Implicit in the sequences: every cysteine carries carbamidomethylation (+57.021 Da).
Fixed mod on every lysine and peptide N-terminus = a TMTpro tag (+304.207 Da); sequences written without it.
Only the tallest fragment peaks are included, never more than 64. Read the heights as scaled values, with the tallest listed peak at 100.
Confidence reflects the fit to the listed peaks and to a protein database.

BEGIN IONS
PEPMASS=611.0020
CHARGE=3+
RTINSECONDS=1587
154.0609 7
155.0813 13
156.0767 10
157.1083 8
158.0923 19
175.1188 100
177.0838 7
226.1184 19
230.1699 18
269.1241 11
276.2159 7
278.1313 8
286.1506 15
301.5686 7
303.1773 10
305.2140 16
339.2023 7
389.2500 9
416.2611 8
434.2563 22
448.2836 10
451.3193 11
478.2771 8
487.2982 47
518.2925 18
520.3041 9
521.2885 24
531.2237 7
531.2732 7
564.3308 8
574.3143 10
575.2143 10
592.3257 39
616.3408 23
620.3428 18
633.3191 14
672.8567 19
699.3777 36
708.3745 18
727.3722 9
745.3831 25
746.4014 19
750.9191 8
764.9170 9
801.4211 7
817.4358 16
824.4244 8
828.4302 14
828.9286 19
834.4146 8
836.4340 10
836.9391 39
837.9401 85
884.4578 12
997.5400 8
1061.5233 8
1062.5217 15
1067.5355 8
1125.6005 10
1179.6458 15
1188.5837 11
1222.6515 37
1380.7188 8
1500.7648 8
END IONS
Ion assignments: y(1) (175.12), y(2) (303.18), y(3) (416.26), y(4) (487.30), y(5) (616.34), y(6) (745.38), y(11)²⁺ (620.34), y(13)²⁺ (699.38), b(1) (434.26), b(2) (521.29), b(3) (592.33), b(5) (746.40), b(6) (817.44), b(10)²⁺ (672.86), b(11)²⁺ (708.37), b(12)²⁺ (764.92), y(1)-H2O (157.11), y(1)-NH3 (158.09), y(2)-NH3 (286.15), y(6)-H2O (727.37), y(7)-NH3 (884.46), y(8)-NH3 (997.54), y(10)-NH3 (1125.60), y(11)-NH3 (1222.65), y(13)-NH3 (1380.72), b(3)-H2O (574.31), a(3) (564.33), int(PG) (155.08), int(APG) (226.12), int(PGAL) (339.20), tag ion (305.21)
Suggested sequence: ESAPGALREEALQR
Chance of being right: 0.99
Molecular formula: C71[13C]7H132N22[15N]2O26
Mass error: -4.3 ppm
Matched intensity: 59%
Cleavages seen: 11 of 13
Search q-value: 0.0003
Organism: Rattus norvegicus
Neutral mass: 1829.984 Da
Residues whose order the peaks leave open: P4-G5, L7-R8

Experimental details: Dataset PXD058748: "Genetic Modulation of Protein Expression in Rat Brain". Sample: Rattus norvegicus. Experimental condition: material: whole brain. For digestion, trypsin was used. Mass spectrometer: Orbitrap Fusion. Fragmentation method: HCD.